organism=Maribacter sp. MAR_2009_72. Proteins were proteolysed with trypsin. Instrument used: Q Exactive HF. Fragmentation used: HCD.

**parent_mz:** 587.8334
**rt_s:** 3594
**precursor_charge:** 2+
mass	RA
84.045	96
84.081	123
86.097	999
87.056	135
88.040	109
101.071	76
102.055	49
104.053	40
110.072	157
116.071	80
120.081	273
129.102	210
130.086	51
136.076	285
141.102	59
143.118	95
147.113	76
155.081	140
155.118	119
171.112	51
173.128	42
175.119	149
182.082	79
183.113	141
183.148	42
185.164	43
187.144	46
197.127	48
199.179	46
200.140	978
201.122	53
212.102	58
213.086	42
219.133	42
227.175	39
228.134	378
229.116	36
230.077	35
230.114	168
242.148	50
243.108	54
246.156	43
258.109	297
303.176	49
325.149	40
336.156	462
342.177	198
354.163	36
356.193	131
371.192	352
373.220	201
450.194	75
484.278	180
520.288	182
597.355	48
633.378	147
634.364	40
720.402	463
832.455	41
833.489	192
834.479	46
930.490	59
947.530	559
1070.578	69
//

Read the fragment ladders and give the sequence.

The precursor at m/z 587.8334 with charge 2+ has a neutral mass of 1173.652 Da.

y fragments, read from the C-terminus, starting with one water and one proton (19.018):
y1 175.119: +156.101 = R
y3 373.220: +198.101 = maybe P + T; order not shown
y4 520.288: +147.068 = F
y5 633.378: +113.090 = L/I
y6 720.402: +87.024 = S
y7 833.489: +113.087 = L/I
y8 947.530: +114.041 = N
Gap between the last y ion and the whole peptide (MH+): 227.13 = maybe A + R, or L/I + N, or Q + V; order not shown

Stepping through the b ions from the N-terminus, beginning from a proton (1.007):
b2 228.134: +227.127 = maybe A + R, or L/I + N, or Q + V; order not shown
b3 342.177: +114.043 = N

Combined: <227.127>NLSLF<198.101>R. These steps give only the mass of each gap. Leu and Ile weigh the same, so both are written L.

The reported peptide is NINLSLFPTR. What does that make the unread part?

NI accounts for the 227.127 gap (calc. 227.127).
PT accounts for the 198.101 gap (calc. 198.100).
Whole peptide: calculated 1173.651 Da, measured 1173.652.

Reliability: near certain, 99%
Peak labels: L/I immonium (86.097), a2 (200.140), y8 (947.530), y6 (720.402), b2 (228.134), F immonium (120.081), y3 (373.220), b3 (342.177), y7 (833.489), y4 (520.288), y1 (175.119), y5 (633.378), int(LS-H2O) (183.113), a1 (87.056), y3-NH3 (356.193), int(LS) (201.122), int(LS-CO) (173.128), b3-NH3 (325.149)